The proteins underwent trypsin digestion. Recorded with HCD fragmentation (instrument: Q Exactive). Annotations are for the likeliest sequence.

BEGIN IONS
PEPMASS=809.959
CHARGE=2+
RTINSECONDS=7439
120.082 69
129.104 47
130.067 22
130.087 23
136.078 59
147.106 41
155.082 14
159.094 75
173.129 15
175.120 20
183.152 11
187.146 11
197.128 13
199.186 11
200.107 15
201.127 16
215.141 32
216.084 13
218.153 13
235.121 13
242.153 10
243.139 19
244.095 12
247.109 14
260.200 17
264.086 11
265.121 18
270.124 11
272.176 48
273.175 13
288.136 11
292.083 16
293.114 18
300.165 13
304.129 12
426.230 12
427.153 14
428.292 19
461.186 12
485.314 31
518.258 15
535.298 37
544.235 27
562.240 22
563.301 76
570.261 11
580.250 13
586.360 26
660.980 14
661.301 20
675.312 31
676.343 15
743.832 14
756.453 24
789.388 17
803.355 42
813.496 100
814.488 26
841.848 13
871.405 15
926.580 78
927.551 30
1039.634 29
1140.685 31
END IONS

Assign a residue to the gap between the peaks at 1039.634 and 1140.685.
The step is 101.051; threonine (T) has residue mass 101.048 and matches it.

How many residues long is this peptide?
Peptide length = 15 residues.

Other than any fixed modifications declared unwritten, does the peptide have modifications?
Nope.

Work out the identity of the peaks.
218.153 y2 +AK, 428.292 y4 +PI, 485.314 y5 +G, 586.360 y6 +T, 756.453 y8 +GI, 813.496 y9 +G, 926.580 y10 +I, 1039.634 y11 +L, 1140.685 y12 +T, 293.114 b2 +EY, 580.250 b4 +WT, 129.104 y1-H2O, 130.087 y1-NH3, 201.127 y2-NH3, 461.186 b3-H2O, 562.240 b4-H2O, 675.312 b5-H2O, 265.121 a2, 136.078 Y immonium, 159.094 W immonium

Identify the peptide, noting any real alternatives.
EYWTLIGGITGPIAK
P(correct): 99%
Lower-ranked matches: -